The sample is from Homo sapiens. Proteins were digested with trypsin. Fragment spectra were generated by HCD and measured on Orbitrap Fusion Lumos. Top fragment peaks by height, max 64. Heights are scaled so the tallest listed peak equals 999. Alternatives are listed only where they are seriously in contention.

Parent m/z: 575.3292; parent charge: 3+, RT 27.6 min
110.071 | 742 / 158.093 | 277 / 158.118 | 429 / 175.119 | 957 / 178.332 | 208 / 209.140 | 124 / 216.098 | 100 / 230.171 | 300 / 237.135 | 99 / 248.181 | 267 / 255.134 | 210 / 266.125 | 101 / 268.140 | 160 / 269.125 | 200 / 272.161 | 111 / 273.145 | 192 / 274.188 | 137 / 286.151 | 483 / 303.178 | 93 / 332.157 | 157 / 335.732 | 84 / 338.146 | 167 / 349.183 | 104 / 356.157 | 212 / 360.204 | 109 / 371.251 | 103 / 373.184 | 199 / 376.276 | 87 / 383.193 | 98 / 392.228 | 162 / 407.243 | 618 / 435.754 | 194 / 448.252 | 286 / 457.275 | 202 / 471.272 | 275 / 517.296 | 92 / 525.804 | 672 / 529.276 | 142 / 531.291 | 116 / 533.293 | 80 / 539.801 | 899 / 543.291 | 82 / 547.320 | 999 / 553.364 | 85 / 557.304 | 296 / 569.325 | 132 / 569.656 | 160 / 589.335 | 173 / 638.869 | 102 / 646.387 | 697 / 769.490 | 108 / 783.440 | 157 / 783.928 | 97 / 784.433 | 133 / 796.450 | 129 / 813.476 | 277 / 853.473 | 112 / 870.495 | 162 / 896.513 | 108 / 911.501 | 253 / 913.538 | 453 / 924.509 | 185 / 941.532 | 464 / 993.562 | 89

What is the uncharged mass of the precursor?
The expression (m/z − 1.00728) × 3 evaluates to 1722.966 Da.

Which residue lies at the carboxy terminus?
R = arginine.

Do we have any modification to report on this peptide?
Yes. Present: a TMT 6/10/11-plex tag on the N-terminus.

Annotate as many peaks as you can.
547.320 (y5) | 175.119 (y1) | 539.801 (b8 2+) | 110.071 (H immonium) | 646.387 (y6) | 407.243 (b5 2+) | 941.532 (b7) | 913.538 (a7) | 230.171 (cleaved tag) | 448.252 (y4) | 158.093 (y1-NH3) | 813.476 (b5) | 471.272 (b7 2+) | 911.501 (y9) | 435.754 (b6 2+) | 924.509 (b7-NH3) | 589.335 (b9 2+) | 392.228 (y7 2+) | 870.495 (b6) | 569.656 (parent-NH3 3+) | 783.440 (y7) | 332.157 (y3-NH3) | 569.325 (parent-H2O 3+) | 796.450 (b5-NH3) | 209.140 (int HV-CO) | 531.291 (b8-NH3 2+) | 853.473 (b6-NH3) | 349.183 (y3) | 638.869 (b10 2+) | 266.125 (int GAH) | 237.135 (int HV) | 553.364 (b3-NH3)

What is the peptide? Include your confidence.
[TMT6plex]-RLAQDGAHVVVSSR
Match confidence: 99%

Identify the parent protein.
Dehydrogenase/reductase SDR family member 4 (DHRS4, Q9BTZ2), residues 51 to 64.

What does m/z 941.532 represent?
Peak at m/z 941.532, assigned b7: the first 7 residues (RLAQDGA), charge 1+.

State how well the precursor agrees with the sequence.
The deviation from the calculated m/z of 575.3303 is -2.0 ppm.